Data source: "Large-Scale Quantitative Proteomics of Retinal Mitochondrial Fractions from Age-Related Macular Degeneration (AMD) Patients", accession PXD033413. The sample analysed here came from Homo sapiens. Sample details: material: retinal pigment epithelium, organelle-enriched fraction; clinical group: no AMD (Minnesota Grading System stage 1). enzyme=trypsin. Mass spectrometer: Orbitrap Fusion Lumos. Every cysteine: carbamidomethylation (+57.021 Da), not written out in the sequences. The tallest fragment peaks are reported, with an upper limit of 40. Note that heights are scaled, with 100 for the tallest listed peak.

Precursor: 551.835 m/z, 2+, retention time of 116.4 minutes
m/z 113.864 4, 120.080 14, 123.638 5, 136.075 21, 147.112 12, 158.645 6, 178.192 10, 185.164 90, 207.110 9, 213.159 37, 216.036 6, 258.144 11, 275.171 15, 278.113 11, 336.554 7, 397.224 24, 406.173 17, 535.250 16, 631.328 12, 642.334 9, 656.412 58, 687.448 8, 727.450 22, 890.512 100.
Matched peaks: y1 147.112; y5 656.412; y6 727.450; y7 890.512; b2 213.159; a2 185.164; internal PWL 397.224; Imm-Y 136.075
Proposed sequence: VLYAPWLLK
Probability: 99%
Also possible: none
Chemical formula: C57H87N11O11
Intensity explained: 69%
Bond coverage: 4 of 8
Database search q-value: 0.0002
Protein match: Major facilitator superfamily domain-containing protein 3 (MFSD3, Q96ES6)
Residues: 45-53
Species: Homo sapiens
Precursor neutral mass: 1101.655 Da